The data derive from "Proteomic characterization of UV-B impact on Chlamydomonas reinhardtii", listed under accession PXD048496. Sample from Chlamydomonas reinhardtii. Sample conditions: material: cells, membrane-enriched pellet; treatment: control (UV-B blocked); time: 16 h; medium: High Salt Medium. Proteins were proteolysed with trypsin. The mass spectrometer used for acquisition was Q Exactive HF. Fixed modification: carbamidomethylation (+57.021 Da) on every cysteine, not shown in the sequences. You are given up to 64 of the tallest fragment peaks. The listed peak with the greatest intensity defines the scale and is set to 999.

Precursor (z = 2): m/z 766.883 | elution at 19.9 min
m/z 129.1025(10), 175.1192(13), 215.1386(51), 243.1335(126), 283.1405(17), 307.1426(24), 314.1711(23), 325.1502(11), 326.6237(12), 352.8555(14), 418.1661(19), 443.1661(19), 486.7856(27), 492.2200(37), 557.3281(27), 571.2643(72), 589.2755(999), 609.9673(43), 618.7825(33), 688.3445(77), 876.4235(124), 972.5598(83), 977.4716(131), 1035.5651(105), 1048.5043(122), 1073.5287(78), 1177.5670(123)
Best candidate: IELEATSTVPGQCK
Probability: 0.99
PTMs: only the fixed ones; Molecular formula: C64H109N17O24S; Intensity explained: 72%; Bonds covered: 8 of 13; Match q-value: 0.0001; From protein: Pherophorin-C3 protein (CHLRE_06g278162v5, Q3HTK4); Location: 341-354; Species: Chlamydomonas reinhardtii; Order not fixed by the main ion series: I1-E2, L3-E4, S7-T8, G11-Q12, C13-K14
Fragment matches:
m/z 129.1025(10) "y1-18", 175.1192(13) "unassigned", 215.1386(51) "a2", 243.1335(126) "b2", 283.1405(17) "internal PGQ", 307.1426(24) "y2", 314.1711(23) "internal LEA", 325.1502(11) "unassigned", 326.6237(12) "unassigned", 352.8555(14) "unassigned", 418.1661(19) "unassigned", 443.1661(19) "unassigned", 486.7856(27) "unassigned", 492.2200(37) "y4", 557.3281(27) "unassigned", 571.2643(72) "unassigned", 589.2755(999) "y5", 609.9673(43) "unassigned", 618.7825(33) "unassigned", 688.3445(77) "y6", 876.4235(124) "y8", 972.5598(83) "unassigned", 977.4716(131) "y9", 1035.5651(105) "unassigned", 1048.5043(122) "y10", 1073.5287(78) "unassigned", 1177.5670(123) "unassigned"